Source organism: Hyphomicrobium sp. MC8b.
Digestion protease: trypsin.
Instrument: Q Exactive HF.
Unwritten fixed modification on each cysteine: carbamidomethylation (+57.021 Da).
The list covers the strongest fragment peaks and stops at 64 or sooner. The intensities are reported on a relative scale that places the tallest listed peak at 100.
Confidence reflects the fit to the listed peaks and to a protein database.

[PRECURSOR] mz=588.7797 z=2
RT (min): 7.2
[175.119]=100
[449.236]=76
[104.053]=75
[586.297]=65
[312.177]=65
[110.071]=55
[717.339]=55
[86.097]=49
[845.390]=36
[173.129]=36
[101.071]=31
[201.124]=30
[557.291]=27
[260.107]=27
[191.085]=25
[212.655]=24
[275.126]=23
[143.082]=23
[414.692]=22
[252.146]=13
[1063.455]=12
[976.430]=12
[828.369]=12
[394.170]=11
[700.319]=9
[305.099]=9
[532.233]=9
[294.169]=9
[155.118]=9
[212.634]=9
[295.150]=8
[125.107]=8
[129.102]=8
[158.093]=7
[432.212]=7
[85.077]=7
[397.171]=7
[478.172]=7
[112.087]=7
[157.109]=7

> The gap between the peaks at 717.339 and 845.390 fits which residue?
Gap: 128.051 | Match: glutamine (Q) | Residue mass: 128.059

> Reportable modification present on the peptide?
The answer is no.

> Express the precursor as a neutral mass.
Result 1175.545 Da; calc: (m/z − 1.00728) × 2.

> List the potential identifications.
1. LSMQMHHHR (prob. 0.99)

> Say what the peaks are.
imm(L/I) (86.097) | imm(Q) (101.071) | imm(M) (104.053) | imm(H) (110.071) | imm(R-NH3) (112.087) | y1-H2O+ (157.109) | y1-NH3+ (158.093) | a2+ (173.129) | y1+ (175.119) | b2+ (201.124) | internal-MQ (260.107) | internal-HH (275.126) | y2-H2O+ (294.169) | y2-NH3+ (295.150) | y2+ (312.177) | y6-NH3++ (414.692) | y3-NH3+ (432.212) | y3+ (449.236) | y8++ (532.233) | y4+ (586.297) | y5-NH3+ (700.319) | y5+ (717.339) | y6-NH3+ (828.369) | y6+ (845.390) | y7+ (976.430) | y8+ (1063.455)

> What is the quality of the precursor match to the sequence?
A theoretical m/z of 588.7793 puts the error at +0.7 ppm.

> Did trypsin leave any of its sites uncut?
There are none.

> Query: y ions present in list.
y1, y2, y3, y4, y5, y6, y7 and y8.